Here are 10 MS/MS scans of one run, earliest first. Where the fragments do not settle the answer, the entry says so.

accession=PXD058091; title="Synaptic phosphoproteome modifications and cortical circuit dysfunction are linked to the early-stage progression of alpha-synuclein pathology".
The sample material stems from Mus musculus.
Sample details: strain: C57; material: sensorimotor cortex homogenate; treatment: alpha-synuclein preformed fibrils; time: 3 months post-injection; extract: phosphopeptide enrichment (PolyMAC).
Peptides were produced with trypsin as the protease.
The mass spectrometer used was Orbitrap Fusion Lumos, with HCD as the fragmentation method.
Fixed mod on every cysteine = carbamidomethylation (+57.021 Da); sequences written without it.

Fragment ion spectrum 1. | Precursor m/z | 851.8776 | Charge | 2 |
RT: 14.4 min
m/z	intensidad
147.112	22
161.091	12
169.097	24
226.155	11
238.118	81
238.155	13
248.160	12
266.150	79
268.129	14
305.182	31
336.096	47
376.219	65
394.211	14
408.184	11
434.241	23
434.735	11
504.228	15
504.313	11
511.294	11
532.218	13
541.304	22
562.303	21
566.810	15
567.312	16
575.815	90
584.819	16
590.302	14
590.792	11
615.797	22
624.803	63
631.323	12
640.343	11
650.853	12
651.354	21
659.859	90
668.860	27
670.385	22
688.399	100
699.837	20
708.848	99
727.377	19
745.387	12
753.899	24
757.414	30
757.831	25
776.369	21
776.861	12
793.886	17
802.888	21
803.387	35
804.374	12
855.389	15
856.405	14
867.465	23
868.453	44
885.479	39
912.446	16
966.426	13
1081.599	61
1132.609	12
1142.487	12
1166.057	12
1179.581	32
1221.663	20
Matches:
* STPAS(ph)PVQS(ph)PSKAGTK 95%
Fragment matches: 688.399 y7, 708.848 y14-98^2, 376.219 y4, 624.803 y12-98^2, 1081.599 y11-98, 336.096 PAS(ph) internal, 885.479 y9-98, 803.387 parent-98^2 13C, 1179.581 y11, 305.182 y3, 757.414 y8-98, 757.831 y14^2, 169.097 PA internal, 670.385 y7-18, 147.112 y1, 541.304 y11-98^2, 802.888 parent-98^2, 855.389 y8, 268.129 b3-18, 532.218 PAS(ph)PV internal, 966.426 y9-17, 161.091 a2, 248.160 y2, 504.313 y5

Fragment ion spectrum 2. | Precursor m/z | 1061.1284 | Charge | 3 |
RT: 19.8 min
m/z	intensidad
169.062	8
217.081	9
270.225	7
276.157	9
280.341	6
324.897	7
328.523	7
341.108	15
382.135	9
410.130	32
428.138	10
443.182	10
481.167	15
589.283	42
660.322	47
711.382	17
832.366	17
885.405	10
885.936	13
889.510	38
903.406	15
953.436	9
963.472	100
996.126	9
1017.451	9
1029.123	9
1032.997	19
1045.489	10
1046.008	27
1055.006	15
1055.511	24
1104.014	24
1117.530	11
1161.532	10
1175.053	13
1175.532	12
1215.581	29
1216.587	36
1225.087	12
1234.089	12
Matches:
* EGDGSATTDAAPATS(ph)PKAEEPSKAGDAPSEEK 40%
* EGDGSATTDAAPAT(ph)SPKAEEPSKAGDAPSEEK 5%
Same sequence; the site is what is uncertain.
Fragment matches for the leading candidate: 660.322 y6, 589.283 y5, 1216.587 y12 13C, 1215.581 y12, 832.366 y8, 903.406 y9, 341.108 b4-18, 885.405 y9-18, 428.138 b5-18, 276.157 y2, 169.062 b2-18

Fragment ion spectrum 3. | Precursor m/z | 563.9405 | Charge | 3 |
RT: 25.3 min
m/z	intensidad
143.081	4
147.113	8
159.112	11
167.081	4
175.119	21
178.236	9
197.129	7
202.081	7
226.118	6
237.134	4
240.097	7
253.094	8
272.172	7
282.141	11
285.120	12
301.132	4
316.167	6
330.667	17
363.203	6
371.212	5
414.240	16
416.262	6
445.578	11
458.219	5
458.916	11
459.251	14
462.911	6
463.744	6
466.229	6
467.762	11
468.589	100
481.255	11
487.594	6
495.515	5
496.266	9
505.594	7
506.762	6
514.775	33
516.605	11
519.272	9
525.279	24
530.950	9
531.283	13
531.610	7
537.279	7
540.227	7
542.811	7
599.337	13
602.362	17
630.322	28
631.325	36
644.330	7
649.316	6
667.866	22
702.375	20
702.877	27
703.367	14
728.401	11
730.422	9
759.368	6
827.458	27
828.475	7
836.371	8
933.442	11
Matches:
* STS(ph)HDRVPQSVQIR 75%
* S(ph)TSHDRVPQSVQIR 20%
* ST(ph)SHDRVPQSVQIR 5%
Same sequence; the site is what is uncertain.
Fragment matches for the leading candidate: 702.877 y12-98^2 13C, 667.866 y11^2, 175.119 y1, 702.375 y12-98^2, 602.362 y5, 414.240 y7^2, 599.337 y10^2, 531.283 parent-98^3, 445.578 y11^3, 730.422 y6, 416.262 y3

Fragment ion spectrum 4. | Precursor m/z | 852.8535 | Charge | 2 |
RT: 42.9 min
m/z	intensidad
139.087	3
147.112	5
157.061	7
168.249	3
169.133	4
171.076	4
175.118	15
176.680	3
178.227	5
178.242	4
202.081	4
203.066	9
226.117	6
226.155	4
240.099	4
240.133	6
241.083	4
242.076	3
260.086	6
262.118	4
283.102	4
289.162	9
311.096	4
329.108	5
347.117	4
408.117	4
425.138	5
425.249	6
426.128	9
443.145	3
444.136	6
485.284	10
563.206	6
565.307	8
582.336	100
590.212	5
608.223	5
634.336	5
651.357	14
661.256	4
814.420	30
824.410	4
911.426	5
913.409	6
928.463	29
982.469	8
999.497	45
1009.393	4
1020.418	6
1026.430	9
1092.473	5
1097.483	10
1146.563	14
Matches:
* SDGSNFANYS(ph)PPVNR 99%
Fragment matches: 582.336 y5, 999.497 y9-98, 814.420 y7-98, 928.463 y8-98, 175.118 y1, 1146.563 y10-98, 651.357 y6-98, 485.284 y4, 1097.483 y9, 289.162 y2, 203.066 b2, 1026.430 y8, 565.307 y5-17, 260.086 b3, 444.136 b5-17, 590.212 b6-18, 329.108 b4-18, 608.223 b6, 202.081 SN internal, 347.117 b4, 262.118 NF internal, 661.256 b7-18, 443.145 b5-18, 242.076 b3-18

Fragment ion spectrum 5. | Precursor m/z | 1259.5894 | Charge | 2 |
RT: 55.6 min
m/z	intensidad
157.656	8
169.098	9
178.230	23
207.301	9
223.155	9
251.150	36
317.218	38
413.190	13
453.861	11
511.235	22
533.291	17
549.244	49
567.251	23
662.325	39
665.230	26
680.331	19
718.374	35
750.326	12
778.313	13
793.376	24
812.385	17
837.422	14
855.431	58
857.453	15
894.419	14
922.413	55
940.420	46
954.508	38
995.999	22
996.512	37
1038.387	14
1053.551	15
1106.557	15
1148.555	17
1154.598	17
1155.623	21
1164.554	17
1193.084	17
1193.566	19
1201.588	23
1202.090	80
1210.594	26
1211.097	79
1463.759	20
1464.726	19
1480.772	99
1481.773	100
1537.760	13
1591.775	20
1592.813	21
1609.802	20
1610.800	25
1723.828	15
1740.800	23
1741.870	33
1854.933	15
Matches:
* S(ph)SSSVHLMEPQTTVVHNATDGIK 50%
* SSSS(ph)VHLMEPQTTVVHNATDGIK 15%
* SSS(ph)SVHLMEPQTTVVHNATDGIK 15%
* SS(ph)SSVHLMEPQTTVVHNATDGIK 15%
Same sequence; the site is what is uncertain.
Fragment matches for the leading candidate: 1481.773 y14 13C, 1480.772 y14, 855.431 y8, 940.420 b9-98, 317.218 y3, 954.508 y9, 718.374 y7, 665.230 b6, 1210.594 parent-98^2, 1610.800 y15 13C, 567.251 b6-98, 511.235 HLME internal, 995.999 y18^2, 1592.813 y15-17, 1609.802 y15, 1463.759 y14-17, 680.331 b7-98, 533.291 y5, 1154.598 y11, 1723.828 y16-17, 1053.551 y10, 837.422 y8-18, 1038.387 b9, 778.313 b7

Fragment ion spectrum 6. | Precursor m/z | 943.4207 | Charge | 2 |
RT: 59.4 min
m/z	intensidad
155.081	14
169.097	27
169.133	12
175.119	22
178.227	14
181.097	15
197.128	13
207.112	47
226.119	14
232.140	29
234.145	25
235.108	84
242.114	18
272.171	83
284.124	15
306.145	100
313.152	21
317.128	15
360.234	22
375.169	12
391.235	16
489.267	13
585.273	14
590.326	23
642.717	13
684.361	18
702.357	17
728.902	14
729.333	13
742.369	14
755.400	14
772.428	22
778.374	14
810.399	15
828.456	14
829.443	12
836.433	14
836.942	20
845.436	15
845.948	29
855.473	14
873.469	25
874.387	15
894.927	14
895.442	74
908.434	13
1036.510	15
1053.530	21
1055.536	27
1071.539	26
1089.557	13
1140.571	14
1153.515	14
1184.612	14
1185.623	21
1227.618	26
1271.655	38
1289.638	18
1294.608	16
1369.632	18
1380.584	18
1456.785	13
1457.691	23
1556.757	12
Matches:
* YAALSLS(ph)ETS(ph)LTEKGR 45%
* YAALS(ph)LSETS(ph)LTEKGR 35%
Same sequence; the site is what is uncertain.
Fragment matches for the leading candidate: 306.145 b3, 235.108 b2, 207.112 a2, 232.140 y2, 590.326 y5, 175.119 y1, 772.428 y7-98, 360.234 y3, 1369.632 y12-98, 1380.584 y11

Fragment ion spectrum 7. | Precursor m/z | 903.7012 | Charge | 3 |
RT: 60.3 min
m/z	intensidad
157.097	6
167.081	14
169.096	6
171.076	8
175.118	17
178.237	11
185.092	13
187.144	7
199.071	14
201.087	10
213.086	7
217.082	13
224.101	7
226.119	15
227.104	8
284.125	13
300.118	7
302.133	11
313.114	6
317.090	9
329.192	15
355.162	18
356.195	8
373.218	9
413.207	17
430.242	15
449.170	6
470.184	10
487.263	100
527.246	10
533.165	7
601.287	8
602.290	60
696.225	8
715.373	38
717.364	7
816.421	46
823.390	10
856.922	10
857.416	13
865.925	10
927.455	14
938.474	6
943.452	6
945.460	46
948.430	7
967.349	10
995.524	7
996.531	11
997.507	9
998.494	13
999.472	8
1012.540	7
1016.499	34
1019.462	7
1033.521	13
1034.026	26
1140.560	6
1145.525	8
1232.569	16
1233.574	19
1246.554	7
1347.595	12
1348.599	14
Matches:
* SSCSEYSPSPS(ph)LDSEAETLDGGPTR 30%
* SSCSEYS(ph)PSPSLDSEAETLDGGPTR 25%
* SSCSEYSPS(ph)PSLDSEAETLDGGPTR 10%
* SSCS(ph)EYSPSPSLDSEAETLDGGPTR 10%
Same sequence; the site is what is uncertain.
Fragment matches for the leading candidate: 487.263 y5, 602.290 y6, 816.421 y8, 945.460 y9, 715.373 y7, 1016.499 y10, 1233.574 y12 13C, 175.118 y1, 413.207 y4-17, 1232.569 y12, 430.242 y4, 1348.599 y13 13C, 199.071 SE-18 internal, 167.081 SP-18 internal, 927.455 y9-18, 998.494 y10-18, 284.125 AET-18 internal, 185.092 SP internal, 217.082 SE internal, 1347.595 y13, 302.133 AET internal, 967.349 b9-18, 201.087 EA internal, 317.090 b3-18, 373.218 y3, 1145.525 y11, 696.225 b6-18, 356.195 y3-17, 999.472 y10-17, 533.165 b5-18, 157.097 SP-28 internal

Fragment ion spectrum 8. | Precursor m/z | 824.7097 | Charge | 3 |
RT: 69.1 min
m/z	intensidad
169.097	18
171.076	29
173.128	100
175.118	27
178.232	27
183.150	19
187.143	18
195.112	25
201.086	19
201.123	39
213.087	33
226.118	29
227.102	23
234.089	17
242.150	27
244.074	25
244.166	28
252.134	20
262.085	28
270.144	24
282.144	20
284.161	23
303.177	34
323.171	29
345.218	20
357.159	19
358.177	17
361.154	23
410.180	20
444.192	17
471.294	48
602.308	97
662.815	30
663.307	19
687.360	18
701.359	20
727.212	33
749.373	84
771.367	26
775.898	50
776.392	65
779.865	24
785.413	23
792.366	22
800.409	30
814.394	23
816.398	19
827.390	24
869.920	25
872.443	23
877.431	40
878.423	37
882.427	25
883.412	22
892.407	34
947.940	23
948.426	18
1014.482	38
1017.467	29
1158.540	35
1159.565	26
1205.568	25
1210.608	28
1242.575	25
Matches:
* SICTLQIT(ph)DTTGSHQFPAMQR 45%
* SICTLQITDTT(ph)GSHQFPAMQR 25%
* SICTLQITDT(ph)TGSHQFPAMQR 25%
Same sequence; the site is what is uncertain.
Fragment matches for the leading candidate: 173.128 a2, 602.308 y5, 749.373 y6, 877.431 y7, 201.123 b2, 1014.482 y8, 1158.540 y10, 303.177 y2, 175.118 y1, 1242.575 y11-17, 361.154 b3, 410.180 GSHQ internal, 444.192 b4-18

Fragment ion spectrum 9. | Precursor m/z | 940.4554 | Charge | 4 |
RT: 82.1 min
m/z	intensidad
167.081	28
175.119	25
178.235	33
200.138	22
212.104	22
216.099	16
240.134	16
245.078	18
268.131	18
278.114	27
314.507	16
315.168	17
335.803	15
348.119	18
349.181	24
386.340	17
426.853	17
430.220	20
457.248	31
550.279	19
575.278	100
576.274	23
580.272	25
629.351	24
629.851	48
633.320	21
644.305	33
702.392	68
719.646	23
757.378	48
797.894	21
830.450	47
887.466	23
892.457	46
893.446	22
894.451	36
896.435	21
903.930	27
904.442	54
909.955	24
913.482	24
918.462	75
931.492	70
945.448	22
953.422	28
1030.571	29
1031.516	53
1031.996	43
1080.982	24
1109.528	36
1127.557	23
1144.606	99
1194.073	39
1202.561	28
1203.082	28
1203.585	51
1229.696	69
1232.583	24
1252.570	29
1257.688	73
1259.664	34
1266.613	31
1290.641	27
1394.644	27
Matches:
* RLFLGDQTVNLPTSGPGTPDSIEGVSQHLS(ph)PESSR 99%
Fragment matches: 575.278 y5, 1144.606 b10, 1257.688 b11, 931.492 b8, 1229.696 a11, 702.392 b6, 757.378 y7-98, 830.450 b7, 894.451 y8-98, 1109.528 y10-98, 644.305 y6-98, 457.248 b8-18^2, 1030.571 b9, 1202.561 y24-98^2, 1394.644 y13-98, 903.930 y17-98^2, 175.119 y1, 913.482 b8-18, 349.181 y3, 629.351 b11^2, 212.104 GPG internal, 633.320 y12-98^2, 797.894 y15-98^2, 315.168 TVN internal, 216.099 SQ internal

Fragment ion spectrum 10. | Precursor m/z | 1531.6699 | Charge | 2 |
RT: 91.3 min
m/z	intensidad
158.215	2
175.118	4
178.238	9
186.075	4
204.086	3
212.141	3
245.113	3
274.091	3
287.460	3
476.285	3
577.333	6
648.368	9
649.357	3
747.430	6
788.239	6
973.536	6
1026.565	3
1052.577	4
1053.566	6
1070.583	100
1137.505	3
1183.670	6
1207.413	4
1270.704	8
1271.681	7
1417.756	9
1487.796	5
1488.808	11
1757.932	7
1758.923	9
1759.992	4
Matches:
* FGQS(ph)PSCACDDPATAFSLPPEVATSTLR 75%
* FGQSPS(ph)CACDDPATAFSLPPEVATSTLR 15%
Same sequence; the site is what is uncertain.
Fragment matches for the leading candidate: 1070.583 y10, 1488.808 y14, 1417.756 y13, 1758.923 y17 13C, 648.368 y6, 1270.704 y12, 1757.932 y17, 1053.566 y10-17, 577.333 y5, 1183.670 y11, 747.430 y7, 973.536 y9, 1207.413 b11-98, 1052.577 y10-18, 175.118 y1, 476.285 y4